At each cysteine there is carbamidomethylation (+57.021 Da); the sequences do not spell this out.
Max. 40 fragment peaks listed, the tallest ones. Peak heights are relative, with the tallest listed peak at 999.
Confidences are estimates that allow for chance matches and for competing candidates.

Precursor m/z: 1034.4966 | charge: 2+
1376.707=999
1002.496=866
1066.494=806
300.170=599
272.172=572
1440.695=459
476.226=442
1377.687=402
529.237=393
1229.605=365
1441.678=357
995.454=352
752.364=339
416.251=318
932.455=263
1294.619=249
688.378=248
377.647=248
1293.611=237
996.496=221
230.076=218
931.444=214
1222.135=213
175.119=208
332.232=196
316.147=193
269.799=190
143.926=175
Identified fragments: {"1002.496": "b8", "1066.494": "y9", "300.170": "b2", "272.172": "y2", "1440.695": "y12", "476.226": "y4", "529.237": "b4", "995.454": "y8", "752.364": "y6", "1294.619": "y11 isotope", "688.378": "y6-CH4SO", "1293.611": "y11", "230.076": "ND internal", "175.119": "y1"}
Best match: LWNDVFNLAQDYIGM[Oxidation]PR
ID confidence: 99%
Alternatives: none
PTMs: oxidation on M15; Calculated monoisotopic mass: 2066.9884 Da; Precursor mass error: -4.7 ppm; Matched intensity: 58%; Cleavages seen: 10 of 16; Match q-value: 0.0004; Observed mass: 2066.979 Da

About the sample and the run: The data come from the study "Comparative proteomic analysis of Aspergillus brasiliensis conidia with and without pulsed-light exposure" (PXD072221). Species of origin: Aspergillus brasiliensis CBS 101740. Sample conditions: strain: CBS 101740; material: conidia; treatment: pulsed light; dose: 1.24 J/cm2. The digestion used trypsin. Data acquired on Q Exactive HF.